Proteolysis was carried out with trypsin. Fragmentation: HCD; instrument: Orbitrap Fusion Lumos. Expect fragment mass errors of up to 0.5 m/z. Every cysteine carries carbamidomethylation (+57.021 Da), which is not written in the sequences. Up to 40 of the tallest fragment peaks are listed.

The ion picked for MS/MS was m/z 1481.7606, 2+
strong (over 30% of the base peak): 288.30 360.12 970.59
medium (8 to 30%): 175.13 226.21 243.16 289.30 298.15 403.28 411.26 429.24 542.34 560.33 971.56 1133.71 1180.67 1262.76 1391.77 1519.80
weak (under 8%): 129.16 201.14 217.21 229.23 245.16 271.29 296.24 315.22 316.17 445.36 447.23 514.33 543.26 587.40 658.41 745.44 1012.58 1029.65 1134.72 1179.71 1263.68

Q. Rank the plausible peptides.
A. LMDLSINKNWIDKEEYPQSAAIDLR (prob. 98%)

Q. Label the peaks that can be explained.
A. 288.30 [y2], 970.59 [y9], 360.12 [b3], 1133.71 [y10], 175.13 [y1], 542.34 [b5-H2O], 971.56 [y9 iso1], 1519.80 [y13], 1262.76 [y11], 560.33 [b5], 1391.77 [y12], 403.28 [y3], 587.40 [y5], 745.44 [y7], 1134.72 [y10 iso1], 1012.58 [b9-NH3], 658.41 [y6], 245.16 [b2], 1029.65 [b9], 1263.68 [y11 iso1], 445.36 [a4], 271.29 [y2-NH3], 217.21 [a2]

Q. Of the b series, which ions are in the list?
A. b2, b3, b5 and b9.

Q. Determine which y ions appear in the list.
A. y1, y2, y3, y5, y6, y7, y9, y10, y11, y12 and y13.

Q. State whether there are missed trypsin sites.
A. 2, on the C-terminal side of K8 and K13.

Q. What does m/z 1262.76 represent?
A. At m/z 1262.76: y11, corresponding to the last 11 residues (EYPQSAAIDLR), charge 1+.